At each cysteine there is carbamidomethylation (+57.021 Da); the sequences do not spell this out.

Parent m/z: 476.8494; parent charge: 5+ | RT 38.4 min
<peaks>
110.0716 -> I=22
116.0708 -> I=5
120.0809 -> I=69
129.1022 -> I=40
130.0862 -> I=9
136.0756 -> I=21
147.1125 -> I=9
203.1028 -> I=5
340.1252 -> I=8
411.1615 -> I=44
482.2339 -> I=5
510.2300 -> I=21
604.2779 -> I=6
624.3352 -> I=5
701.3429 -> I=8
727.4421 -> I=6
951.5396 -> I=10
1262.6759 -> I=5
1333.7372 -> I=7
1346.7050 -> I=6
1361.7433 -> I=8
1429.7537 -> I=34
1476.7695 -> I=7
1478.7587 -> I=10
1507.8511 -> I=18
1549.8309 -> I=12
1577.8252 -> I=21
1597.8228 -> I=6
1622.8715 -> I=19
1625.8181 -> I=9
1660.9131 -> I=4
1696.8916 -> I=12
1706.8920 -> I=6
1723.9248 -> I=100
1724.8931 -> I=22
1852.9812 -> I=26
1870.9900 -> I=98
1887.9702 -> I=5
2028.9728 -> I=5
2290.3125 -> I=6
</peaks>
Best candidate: HSDAVFTDNYTRLRKQMAVK (confidence 90%)
PTMs: none
Theoretical neutral mass: 2379.2117 Da
Mass error: -0.5 ppm
Explained intensity: 70%
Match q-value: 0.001
Interpreted peaks:
m/z 147.1125: y(1) +K
m/z 1507.8511: y(12)
m/z 1622.8715: y(13) +D
m/z 1723.9248: y(14) +T
m/z 1870.9900: y(15) +F
m/z 624.3352: y(15)+++
m/z 340.1252: b(3) +HSD
m/z 411.1615: b(4) +A
m/z 510.2300: b(5) +V
m/z 129.1022: y(1)-H2O
m/z 130.0862: y(1)-NH3
m/z 1706.8920: y(14)-NH3
m/z 1852.9812: y(15)-H2O
m/z 482.2339: a(5)
m/z 110.0716: immonium H
m/z 120.0809: immonium F
m/z 136.0756: immonium Y

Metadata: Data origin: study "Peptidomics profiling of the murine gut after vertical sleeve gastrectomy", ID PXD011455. The origin of the sample is Mus musculus. Experimental condition: extract: 80% acetonitrile supernatant, HLB solid phase extraction, reduced and alkylated peptides. Was there a digestion step? No, the peptides were measured without protease treatment. Mass spectrometer used: Q Exactive.